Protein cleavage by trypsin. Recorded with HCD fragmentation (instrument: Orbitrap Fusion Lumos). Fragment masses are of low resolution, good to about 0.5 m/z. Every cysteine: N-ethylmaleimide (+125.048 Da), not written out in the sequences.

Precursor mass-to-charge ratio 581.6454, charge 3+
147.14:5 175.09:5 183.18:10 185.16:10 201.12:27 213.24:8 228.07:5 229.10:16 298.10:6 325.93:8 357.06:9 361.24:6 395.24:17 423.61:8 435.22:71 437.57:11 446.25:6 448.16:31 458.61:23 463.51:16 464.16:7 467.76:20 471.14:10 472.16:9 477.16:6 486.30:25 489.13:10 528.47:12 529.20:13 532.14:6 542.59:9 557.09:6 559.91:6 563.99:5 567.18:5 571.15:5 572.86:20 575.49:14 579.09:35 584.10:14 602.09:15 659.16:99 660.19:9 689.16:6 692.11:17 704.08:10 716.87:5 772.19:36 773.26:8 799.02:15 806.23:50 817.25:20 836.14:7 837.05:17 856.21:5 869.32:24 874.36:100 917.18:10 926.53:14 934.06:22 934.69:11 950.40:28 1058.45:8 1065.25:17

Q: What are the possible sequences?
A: {"FGAHFGSLGPIGLENVK": "99%"}

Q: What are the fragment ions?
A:
| m/z | ion |
|---|---|
| 874.36 | b9 |
| 659.16 | y6 |
| 435.22 | y8^2+ |
| 772.19 | y7 |
| 486.30 | b10^2+ |
| 869.32 | y8 |
| 817.25 | b8 |
| 692.11 | b14^2+ |
| 463.51 | y9^2+ |
| 602.09 | y5 |
| 799.02 | b16^2+ |
| 575.49 | p-H2O^3+ |
| 926.53 | y9 |
| 437.57 | b9^2+ |
| 704.08 | b7 |
| 489.13 | y4 |
| 471.14 | y4-H2O |
| 660.19 | y6 isotope |
| 542.59 | b11^2+ |
| 773.26 | y7 isotope |
| 559.91 | b5 |
| 477.16 | b10-H2O^2+ |
| 532.14 | a5 |
| 147.14 | y1 |
| 571.15 | b12^2+ |
| 856.21 | b9-H2O |
| 563.99 | y11^2+ |
| 228.07 | y2-H2O |